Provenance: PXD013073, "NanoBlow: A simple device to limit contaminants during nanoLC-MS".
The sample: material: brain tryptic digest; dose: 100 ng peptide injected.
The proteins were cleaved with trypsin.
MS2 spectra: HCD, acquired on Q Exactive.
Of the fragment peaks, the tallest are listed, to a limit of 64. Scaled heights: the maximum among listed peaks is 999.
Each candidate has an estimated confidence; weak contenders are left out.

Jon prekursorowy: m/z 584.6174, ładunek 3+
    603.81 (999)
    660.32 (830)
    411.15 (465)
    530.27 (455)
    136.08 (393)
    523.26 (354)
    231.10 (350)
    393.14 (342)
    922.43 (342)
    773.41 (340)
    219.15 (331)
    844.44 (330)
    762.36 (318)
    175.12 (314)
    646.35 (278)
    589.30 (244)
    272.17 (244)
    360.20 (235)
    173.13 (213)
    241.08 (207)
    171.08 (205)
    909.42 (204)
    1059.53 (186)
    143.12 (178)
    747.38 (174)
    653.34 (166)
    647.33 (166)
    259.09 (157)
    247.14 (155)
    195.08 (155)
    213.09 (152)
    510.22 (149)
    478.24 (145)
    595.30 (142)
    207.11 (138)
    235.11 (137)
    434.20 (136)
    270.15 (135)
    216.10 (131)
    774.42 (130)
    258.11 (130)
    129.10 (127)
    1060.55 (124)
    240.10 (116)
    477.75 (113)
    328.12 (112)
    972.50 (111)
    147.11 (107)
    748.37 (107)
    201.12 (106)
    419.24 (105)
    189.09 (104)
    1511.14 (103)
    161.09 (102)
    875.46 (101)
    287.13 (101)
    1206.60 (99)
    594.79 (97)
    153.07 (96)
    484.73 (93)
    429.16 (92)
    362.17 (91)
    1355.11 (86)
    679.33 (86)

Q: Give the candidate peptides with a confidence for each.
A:
* EESTVFSQAIHYANR: almost certain, 99%

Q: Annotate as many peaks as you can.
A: y1 (175.12) | y3 (360.20) | y4 (523.26) | y5 (660.32) | y6 (773.41) | y7 (844.44) | y8 (972.50) | y9 (1059.53) | y9²⁺ (530.27) | y10 (1206.60) | y10²⁺ (603.81) | y11²⁺ (653.34) | y13²⁺ (747.38) | b2 (259.09) | y8-NH3²⁺ (478.24) | y10-H2O²⁺ (594.79) | b2-H2O (241.08) | b3-H2O (328.12) | b4-H2O (429.16) | a2 (231.10) | internal ST-CO (161.09) | internal ST-H2O (171.08) | internal TV-CO (173.13) | internal ST (189.09) | internal TV (201.12) | internal FS-CO (207.11) | internal SQ (216.10) | internal VF-CO (219.15) | internal FS (235.11) | internal VF (247.14) | internal SQA (287.13) | internal FSQA (434.20) | Imm-Y (136.08)